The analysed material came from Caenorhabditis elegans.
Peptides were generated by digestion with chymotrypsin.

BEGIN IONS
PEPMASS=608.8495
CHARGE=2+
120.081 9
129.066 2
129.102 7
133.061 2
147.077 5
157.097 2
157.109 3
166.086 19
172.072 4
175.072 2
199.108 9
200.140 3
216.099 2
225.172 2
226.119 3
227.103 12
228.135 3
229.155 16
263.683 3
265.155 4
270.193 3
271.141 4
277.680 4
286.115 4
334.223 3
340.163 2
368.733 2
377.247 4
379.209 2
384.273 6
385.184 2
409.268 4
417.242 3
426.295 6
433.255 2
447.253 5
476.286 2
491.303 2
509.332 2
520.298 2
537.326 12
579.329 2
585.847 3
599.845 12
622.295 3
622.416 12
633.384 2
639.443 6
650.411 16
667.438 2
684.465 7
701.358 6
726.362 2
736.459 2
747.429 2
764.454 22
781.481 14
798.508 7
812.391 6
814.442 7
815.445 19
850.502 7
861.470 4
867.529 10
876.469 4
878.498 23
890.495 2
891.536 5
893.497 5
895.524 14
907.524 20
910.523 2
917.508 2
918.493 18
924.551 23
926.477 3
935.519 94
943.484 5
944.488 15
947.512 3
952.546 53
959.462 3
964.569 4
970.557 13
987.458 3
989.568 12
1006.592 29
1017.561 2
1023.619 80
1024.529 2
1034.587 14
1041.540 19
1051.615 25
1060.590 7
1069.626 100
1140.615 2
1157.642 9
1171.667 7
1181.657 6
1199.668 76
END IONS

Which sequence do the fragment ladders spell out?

Taking the precursor at m/z 608.8495 with its charge of 2+, we get a neutral mass of 1215.684 Da.

y series, reading in from the C-terminus, initial value water plus a proton (19.018):
y1 166.086: +147.068 = F
y2 265.155: +99.069 = V
y? 947.512: +682.357 = a gap that this step does not resolve
y? 1060.590: +113.078 = L/I
From the last y ion up to MH+: 156.10 = R

b ladder as read from the N-terminus, with a proton (1.007) as the base:
b2 270.193: +269.186 = perhaps L/I + R (order unknown)
b3 426.295: +156.102 = R
b5 667.438: +241.143 = perhaps L/I + Q (order unknown)
b6 781.481: +114.043 = N
b7 895.524: +114.043 = N
b8 952.546: +57.022 = G
b9 1051.615: +99.069 = V
From the final b ion to the full peptide (MH+, water subtracted): 147.07 = F

These singly charged ions give only part of the sequence: RLR[gap 241.143]NNGVF. L is written for L/I.

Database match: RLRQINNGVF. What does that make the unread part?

241.143 Da is QI, whose residues add up to 241.143.
The peptide's calculated mass is 1215.684 Da.

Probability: 99%
Annotated peaks: 935.519 is b8-NH3 | 1023.619 is a9 | 952.546 is b8 | 1051.615 is b9 | 924.551 is a8 | 878.498 is b7-NH3 | 764.454 is b6-NH3 | 166.086 is y1 | 650.411 is b5-NH3 | 895.524 is b7 | 781.481 is b6 | 1034.587 is b9-NH3 | 599.845 is parent-H2O++ | 537.326 is b4-NH3 | 867.529 is a7 | 120.081 is imm F | 1060.590 is y9 | 426.295 is b3 | 639.443 is a5 | 265.155 is y2 | 271.141 is int. NGV | 286.115 is int. NNG | 409.268 is b3-NH3 | 334.223 is b5++ | 270.193 is b2 | 947.512 is y8 | 385.184 is int. NNGV | 667.438 is b5